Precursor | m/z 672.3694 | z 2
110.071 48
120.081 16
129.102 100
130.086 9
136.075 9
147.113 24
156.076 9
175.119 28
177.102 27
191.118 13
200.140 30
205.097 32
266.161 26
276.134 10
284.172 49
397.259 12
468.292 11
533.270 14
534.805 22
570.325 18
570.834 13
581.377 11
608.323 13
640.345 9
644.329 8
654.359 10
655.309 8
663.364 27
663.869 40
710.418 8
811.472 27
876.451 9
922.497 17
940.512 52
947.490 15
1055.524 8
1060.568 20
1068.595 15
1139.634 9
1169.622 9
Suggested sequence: GFAKETELALHK
Confidence: secure
Also possible: none
Mods: none | Molecular formula: C61H98N16O18 | Precursor mass error: -0.2 ppm | Intensity explained: 84% | Cleavages seen: 10 of 11 | Measured neutral mass: 1342.724 Da
Identified fragments: H immonium at 110.071, F immonium at 120.081, y1-18 at 129.102, y1-17 at 130.086, y1 at 147.113, a2 at 177.102, internal-AK at 200.140, b2 at 205.097, y2-18 at 266.161, b3 at 276.134, y2 at 284.172, y3 at 397.259, y4 at 468.292, b5 at 533.270, y9^2 at 534.805, y10^2 at 570.325, y5 at 581.377, prec-18^2 at 663.364, prec-18^2 iso1 at 663.869, y6 at 710.418, y7 at 811.472, b8 at 876.451, y8-18 at 922.497, y8 at 940.512, b9 at 947.490, b10 at 1060.568, y9 at 1068.595, y10 at 1139.634

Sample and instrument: The sample: run type: standard. Dissociation method: HCD. The peptides are synthetic standards.